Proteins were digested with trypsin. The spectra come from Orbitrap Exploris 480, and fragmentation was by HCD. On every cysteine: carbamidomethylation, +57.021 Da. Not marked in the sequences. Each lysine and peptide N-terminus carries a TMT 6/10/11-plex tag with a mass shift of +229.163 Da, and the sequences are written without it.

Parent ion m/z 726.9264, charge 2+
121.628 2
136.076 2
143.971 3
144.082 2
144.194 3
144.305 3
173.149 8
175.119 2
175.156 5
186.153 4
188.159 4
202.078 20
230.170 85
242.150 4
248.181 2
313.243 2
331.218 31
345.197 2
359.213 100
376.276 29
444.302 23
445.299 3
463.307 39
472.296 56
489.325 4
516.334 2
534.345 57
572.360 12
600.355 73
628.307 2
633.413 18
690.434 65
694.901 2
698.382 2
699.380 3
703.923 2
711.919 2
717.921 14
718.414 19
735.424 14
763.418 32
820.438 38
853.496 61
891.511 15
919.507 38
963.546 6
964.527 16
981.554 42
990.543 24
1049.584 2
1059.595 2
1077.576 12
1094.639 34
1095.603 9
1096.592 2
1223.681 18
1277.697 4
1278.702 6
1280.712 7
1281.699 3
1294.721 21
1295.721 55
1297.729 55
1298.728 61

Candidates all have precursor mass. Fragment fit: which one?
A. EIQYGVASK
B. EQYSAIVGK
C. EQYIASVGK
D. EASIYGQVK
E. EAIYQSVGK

Answer: A
How many b and y ions does each candidate match? 16 for A, 4 for B, 6 for C, 4 for D and 4 for E.

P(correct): 0.99
Peak labels: b_1 = 359.213, whole tag = 230.170, b_3 = 600.355, y_5 = 690.434, y_6 = 853.496, y_3 = 534.345, b_2 = 472.296, y_7 = 981.554, y_2 = 463.307, b_5 = 820.438, b_6 = 919.507, y_8 = 1094.639, b_4 = 763.418, a_1 = 331.218, y_1 = 376.276, b_7 = 990.543, a_2 = 444.302, precursor-NH3++ = 718.414, y_4 = 633.413, y_7-NH3 = 964.527, a_6 = 891.511, precursor-H2O++ = 717.921, a_4 = 735.424, b_8 = 1077.576, a_3 = 572.360, y_7-H2O = 963.546, int IQ = 242.150, y_2-H2O = 445.299, imm Y = 136.076, a_8 = 1049.584, y_3-H2O = 516.334